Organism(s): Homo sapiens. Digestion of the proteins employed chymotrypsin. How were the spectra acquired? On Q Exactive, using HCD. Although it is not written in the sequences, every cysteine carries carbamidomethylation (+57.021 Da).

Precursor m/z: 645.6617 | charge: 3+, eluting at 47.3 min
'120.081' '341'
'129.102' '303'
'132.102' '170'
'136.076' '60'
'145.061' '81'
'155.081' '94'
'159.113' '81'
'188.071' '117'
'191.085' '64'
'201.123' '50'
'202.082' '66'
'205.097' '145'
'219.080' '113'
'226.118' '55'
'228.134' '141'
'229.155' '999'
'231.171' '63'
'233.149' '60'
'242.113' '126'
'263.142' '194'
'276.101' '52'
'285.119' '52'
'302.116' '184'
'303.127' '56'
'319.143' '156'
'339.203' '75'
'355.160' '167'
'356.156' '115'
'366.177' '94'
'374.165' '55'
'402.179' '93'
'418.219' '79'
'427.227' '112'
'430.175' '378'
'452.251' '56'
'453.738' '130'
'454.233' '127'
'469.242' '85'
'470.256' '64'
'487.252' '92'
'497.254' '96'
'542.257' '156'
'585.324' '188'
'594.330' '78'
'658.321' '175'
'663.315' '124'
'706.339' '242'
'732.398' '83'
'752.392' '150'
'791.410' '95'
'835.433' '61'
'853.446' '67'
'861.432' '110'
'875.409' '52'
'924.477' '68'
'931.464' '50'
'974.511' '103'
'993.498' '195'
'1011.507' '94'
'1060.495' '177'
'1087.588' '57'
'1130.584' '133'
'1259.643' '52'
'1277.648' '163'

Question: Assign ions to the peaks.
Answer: 120.081 imm. F, 132.102 y1, 136.076 imm. Y, 145.061 b2, 202.082 b3, 229.155 y2, 285.119 b4-H2O, 302.116 int. PGM[+15.9949], 303.127 b4, 339.203 y3-H2O, 356.156 b5-H2O, 374.165 b5, 430.175 int. PGM[+15.9949]Q, 469.242 b6-H2O, 487.252 b6, 658.321 y6, 663.315 int. PPYSAF, 924.477 y18++, 1130.584 b12, 1259.643 b13-H2O, 1277.648 b13

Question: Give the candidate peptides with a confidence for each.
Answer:
1) SGGTALKPPYSAFPGM[+15.9949]QPL: 95%